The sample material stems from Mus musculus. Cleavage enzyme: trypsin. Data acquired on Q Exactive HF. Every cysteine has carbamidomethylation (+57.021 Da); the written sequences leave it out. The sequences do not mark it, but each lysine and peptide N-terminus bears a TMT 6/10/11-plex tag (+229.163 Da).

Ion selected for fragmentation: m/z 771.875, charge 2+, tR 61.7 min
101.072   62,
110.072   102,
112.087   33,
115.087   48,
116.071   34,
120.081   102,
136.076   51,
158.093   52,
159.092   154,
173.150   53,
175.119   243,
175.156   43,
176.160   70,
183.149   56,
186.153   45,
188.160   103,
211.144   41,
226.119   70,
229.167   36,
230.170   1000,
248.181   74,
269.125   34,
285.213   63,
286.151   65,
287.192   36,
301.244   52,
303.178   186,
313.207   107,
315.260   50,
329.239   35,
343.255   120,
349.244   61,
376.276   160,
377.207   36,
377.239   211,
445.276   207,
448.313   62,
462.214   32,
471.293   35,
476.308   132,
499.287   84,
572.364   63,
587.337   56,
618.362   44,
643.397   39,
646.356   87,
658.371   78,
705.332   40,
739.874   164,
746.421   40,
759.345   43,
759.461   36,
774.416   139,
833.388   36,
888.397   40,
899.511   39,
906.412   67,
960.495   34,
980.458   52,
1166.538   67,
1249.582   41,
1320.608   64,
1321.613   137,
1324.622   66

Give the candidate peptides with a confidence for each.
M(+15.99)WFQWSEQR
Posterior probability: 0.99
Alternative assignments: none found

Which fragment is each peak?
101.072 immonium Q, 112.087 immonium R-NH3, 120.081 immonium F, 158.093 y1-NH3, 159.092 immonium W, 175.119 y1, 230.170 tag ion, 286.151 y2-NH3, 303.178 y2, 377.207 b1, 499.287 b2-CH4SO, 646.356 b3-CH4SO, 705.332 y5, 739.874 parent-CH4SO^2+, 774.416 b4-CH4SO, 833.388 y6, 960.495 b5-CH4SO, 980.458 y7, 1166.538 y8

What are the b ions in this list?
b1.

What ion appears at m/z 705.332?
The ion y5 gives the peak at m/z 705.332; it corresponds to the last 5 residues (WSEQR), charge 1+.

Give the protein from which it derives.
Surfeit locus protein 4 (Surf4, Q64310), residues 44 to 52.

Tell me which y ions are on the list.
y1, y2, y5, y6, y7 and y8.